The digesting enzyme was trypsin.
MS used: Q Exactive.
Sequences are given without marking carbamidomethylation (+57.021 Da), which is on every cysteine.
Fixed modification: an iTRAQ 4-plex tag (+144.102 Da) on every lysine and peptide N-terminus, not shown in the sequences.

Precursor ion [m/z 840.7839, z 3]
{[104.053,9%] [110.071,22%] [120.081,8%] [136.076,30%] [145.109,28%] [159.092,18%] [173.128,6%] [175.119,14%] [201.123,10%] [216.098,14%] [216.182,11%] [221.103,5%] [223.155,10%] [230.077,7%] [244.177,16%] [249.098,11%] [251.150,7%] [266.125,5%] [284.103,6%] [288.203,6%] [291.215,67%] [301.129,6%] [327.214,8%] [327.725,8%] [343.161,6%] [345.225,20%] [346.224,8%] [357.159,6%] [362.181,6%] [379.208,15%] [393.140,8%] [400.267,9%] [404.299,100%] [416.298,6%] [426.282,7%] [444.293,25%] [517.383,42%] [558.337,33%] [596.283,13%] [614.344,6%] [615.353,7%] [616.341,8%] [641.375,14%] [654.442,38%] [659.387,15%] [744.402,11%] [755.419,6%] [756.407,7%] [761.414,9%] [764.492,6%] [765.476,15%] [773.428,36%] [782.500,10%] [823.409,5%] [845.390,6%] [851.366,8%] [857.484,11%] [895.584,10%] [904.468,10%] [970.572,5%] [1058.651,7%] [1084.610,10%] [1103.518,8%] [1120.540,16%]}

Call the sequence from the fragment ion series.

Precursor: m/z 840.7839; charge: 3+; neutral mass: 2519.330 Da.

Here is the y series, read from the C-terminus and starting from water plus a proton (19.018):
y1 291.215: +272.197 = K(+144.10)
y2 404.299: +113.084 = L/I
y3 517.383: +113.084 = L/I
y4 654.442: +137.059 = H
y5 782.500: +128.058 = Q
y6 895.584: +113.084 = L/I
y7 1058.651: +163.067 = Y
From the end of the y ladder to the whole peptide (MH+): 1461.69 = a gap, left open

b fragments, read from the N-terminus, starting with one proton (1.007):
b1 244.177: +243.170 = V with the terminal +144.10
b2 345.225: +101.048 = T
b3 444.293: +99.068 = V
b4 558.337: +114.044 = N
b5 659.387: +101.050 = T
b6 773.428: +114.041 = N
b7 904.468: +131.040 = M
b9 1120.540: +216.072 = maybe D + T, or E + S; order not shown

Across the two ladders, b 1120.540 to the complement of y 1058.651: 342.15 = a gap, left open

What the steps support is VTVNTNM{216.072}{342.15}YLQHLLK; they leave the rest open. Read L as L or I.

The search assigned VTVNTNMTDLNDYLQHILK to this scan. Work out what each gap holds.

- TD: calculated 216.075, observed 216.072
- LND: calculated 342.154, observed 342.15
Calculated mass 2519.330 Da; observed 2519.330 Da.

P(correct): 0.99
Peak identities: {"104.053": "imm M", "110.071": "imm H", "136.076": "imm Y", "145.109": "tag ion", "173.128": "internal-TV-CO", "201.123": "internal-TV", "216.098": "internal-NT", "216.182": "a1", "223.155": "internal-HI-CO", "230.077": "internal-ND", "244.177": "b1", "251.150": "internal-HI", "266.125": "internal-QH", "291.215": "y1", "327.214": "b2-H2O", "327.725": "y4^2", "343.161": "internal-DLN", "345.225": "b2", "379.208": "internal-LQH", "393.140": "internal-NDY", "404.299": "y2", "416.298": "a3", "426.282": "b3-H2O", "444.293": "b3", "517.383": "y3", "558.337": "b4", "641.375": "b5-H2O", "654.442": "y4", "659.387": "b5", "755.419": "b6-H2O", "756.407": "b6-NH3", "765.476": "y5-NH3", "773.428": "b6", "782.500": "y5", "895.584": "y6", "904.468": "b7", "1058.651": "y7", "1103.518": "b9-NH3", "1120.540": "b9"}